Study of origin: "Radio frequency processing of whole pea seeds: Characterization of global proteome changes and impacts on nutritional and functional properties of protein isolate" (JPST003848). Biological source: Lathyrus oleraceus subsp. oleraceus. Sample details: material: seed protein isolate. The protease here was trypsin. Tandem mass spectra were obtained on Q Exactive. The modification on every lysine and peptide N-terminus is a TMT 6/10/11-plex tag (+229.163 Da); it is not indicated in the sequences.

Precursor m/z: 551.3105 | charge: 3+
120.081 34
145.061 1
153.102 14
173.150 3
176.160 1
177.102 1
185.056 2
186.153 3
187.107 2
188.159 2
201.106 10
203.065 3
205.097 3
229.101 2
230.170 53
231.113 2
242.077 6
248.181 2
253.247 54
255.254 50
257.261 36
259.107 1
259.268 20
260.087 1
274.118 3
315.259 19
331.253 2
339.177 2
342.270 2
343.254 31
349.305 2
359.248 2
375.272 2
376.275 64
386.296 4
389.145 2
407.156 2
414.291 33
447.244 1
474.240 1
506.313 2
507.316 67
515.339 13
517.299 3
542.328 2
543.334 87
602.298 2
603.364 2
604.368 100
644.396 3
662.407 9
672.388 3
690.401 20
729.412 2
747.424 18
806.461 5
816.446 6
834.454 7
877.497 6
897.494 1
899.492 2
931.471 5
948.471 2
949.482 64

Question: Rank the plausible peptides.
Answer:
* IAEFGSDVPMK [almost certain, 99%]

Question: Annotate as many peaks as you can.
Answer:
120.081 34 immonium F
145.061 1 int. GS
153.102 14 ?
173.150 3 ?
176.160 1 ?
177.102 1 int. FG-CO
185.056 2 int. SD-H2O
186.153 3 ?
187.107 2 ?
188.159 2 ?
201.106 10 int. PM-CO
203.065 3 int. SD
205.097 3 int. FG
229.101 2 int. PM
230.170 53 whole tag
231.113 2 ?
242.077 6 int. GSD-H2O
248.181 2 ?
253.247 54 ?
255.254 50 ?
257.261 36 ?
259.107 1 ?
259.268 20 ?
260.087 1 int. GSD
274.118 3 ?
315.259 19 a1+
331.253 2 ?
339.177 2 ?
342.270 2 ?
343.254 31 b1+
349.305 2 ?
359.248 2 y1-NH3+
375.272 2 ?
376.275 64 y1+
386.296 4 a2+
389.145 2 ?
407.156 2 int. FGSD
414.291 33 b2+
447.244 1 ?
474.240 1 ?
506.313 2 ?
507.316 67 y2+
515.339 13 a3+
517.299 3 ?
542.328 2 ?
543.334 87 b3+
602.298 2 ?
603.364 2 ?
604.368 100 y3+
644.396 3 ?
662.407 9 a4+
672.388 3 b4-H2O+
690.401 20 b4+
729.412 2 b5-H2O+
747.424 18 b5+
806.461 5 a6+
816.446 6 b6-H2O+
834.454 7 b6+
877.497 6 ?
897.494 1 ?
899.492 2 ?
931.471 5 b7-H2O+
948.471 2 ?
949.482 64 b7+

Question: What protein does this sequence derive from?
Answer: NADPH-dependent aldehyde reductase 1 (KIW84_030484, A0A9D4XPH4, Pisum sativum), residues 244 to 254.

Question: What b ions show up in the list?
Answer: b1, b2, b3, b4, b5, b6 and b7.

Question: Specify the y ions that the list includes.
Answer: y1, y2 and y3.

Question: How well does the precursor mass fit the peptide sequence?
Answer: Error +2.4 ppm vs. calculated m/z 551.3092.